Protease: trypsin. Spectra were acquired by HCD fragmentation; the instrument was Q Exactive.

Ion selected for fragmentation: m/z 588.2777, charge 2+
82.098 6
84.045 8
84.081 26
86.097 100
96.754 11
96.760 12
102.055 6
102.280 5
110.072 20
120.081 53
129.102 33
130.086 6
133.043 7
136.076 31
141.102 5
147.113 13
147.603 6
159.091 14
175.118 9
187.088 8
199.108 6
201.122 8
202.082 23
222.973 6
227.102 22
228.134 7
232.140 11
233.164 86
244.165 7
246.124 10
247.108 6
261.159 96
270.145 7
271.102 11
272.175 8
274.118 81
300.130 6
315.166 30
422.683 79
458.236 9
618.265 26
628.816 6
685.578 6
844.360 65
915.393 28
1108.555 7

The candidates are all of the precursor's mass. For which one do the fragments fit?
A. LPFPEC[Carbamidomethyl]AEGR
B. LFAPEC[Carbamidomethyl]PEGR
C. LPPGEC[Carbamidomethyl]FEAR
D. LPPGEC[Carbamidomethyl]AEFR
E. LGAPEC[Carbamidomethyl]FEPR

Pick B, LFAPEC[Carbamidomethyl]PEGR. Matched fragment ions of the b and y series: 2 for A, 8 for B, 1 for C, 1 for D and 2 for E.

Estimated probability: 99%
Annotated peaks:
84.045  imm(E-H2O)
86.097  imm(L/I)
102.055  imm(E)
120.081  imm(F)
133.043  imm(C(cam))
175.118  y1
199.108  internal PE-CO
227.102  internal PE
232.140  y2
233.164  a2
261.159  b2
422.683  y7++
458.236  y4
618.265  y5
844.360  y7
915.393  y8